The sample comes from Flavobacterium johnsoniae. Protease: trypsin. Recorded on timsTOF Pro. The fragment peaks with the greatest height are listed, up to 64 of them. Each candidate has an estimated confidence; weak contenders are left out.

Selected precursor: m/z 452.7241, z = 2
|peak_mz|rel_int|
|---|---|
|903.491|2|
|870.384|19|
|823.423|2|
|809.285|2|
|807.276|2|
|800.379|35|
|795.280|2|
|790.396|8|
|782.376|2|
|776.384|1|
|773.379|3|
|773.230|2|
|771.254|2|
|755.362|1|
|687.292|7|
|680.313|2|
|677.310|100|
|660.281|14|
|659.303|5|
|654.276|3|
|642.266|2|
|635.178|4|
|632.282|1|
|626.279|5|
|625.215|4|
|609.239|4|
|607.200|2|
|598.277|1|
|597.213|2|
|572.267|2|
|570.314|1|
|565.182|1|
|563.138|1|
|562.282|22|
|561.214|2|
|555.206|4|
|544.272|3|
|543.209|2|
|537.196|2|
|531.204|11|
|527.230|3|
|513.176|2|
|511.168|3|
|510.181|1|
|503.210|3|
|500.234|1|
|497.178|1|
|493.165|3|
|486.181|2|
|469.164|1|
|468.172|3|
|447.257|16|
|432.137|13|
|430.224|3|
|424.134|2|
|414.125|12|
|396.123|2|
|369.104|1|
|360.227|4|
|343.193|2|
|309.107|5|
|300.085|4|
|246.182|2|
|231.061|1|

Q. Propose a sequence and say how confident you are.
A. NIDDSNVK
Probability correct: 99%
Other contenders: -

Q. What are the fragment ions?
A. 246.182 -> y2 +VK | 360.227 -> y3 +N | 447.257 -> y4 +S | 562.282 -> y5 +D | 677.310 -> y6 +D | 790.396 -> y7 +I | 544.272 -> y5-H2O | 659.303 -> y6-H2O | 660.281 -> y6-NH3 | 231.061 -> int. DD | 432.137 -> int. DDSN

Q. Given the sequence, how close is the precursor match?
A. The m/z should be 452.7222 in theory, so the error is +4.3 ppm.